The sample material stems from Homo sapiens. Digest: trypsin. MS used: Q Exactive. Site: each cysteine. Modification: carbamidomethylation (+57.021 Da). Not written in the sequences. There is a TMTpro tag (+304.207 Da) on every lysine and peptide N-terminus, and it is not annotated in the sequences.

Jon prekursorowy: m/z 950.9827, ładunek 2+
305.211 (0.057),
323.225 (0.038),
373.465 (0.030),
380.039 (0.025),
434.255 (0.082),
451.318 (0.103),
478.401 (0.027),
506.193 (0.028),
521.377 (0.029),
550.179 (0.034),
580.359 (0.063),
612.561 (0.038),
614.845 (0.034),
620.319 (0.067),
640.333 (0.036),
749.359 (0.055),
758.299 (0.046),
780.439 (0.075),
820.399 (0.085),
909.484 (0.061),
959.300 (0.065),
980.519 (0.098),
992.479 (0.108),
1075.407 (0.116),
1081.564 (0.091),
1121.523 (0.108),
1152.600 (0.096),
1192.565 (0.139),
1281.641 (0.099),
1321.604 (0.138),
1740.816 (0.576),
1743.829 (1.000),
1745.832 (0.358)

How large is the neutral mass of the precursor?
1899.951 Da, the result of (m/z minus 1.00728) times 2.

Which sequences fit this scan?
EGEEATAEAEEK (firm)

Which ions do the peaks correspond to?
305.21 [tag ion] | 434.26 [b1] | 451.32 [y1] | 580.36 [y2] | 620.32 [b3] | 749.36 [b4] | 780.44 [y4] | 820.40 [b5] | 909.48 [y5] | 980.52 [y6] | 992.48 [b7] | 1081.56 [y7] | 1121.52 [b8] | 1152.60 [y8] | 1192.57 [b9] | 1281.64 [y9] | 1321.60 [b10]

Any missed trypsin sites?
None were missed.

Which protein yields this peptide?
Protein flightless-1 homolog (FLII, Q13045), residues 963 to 974.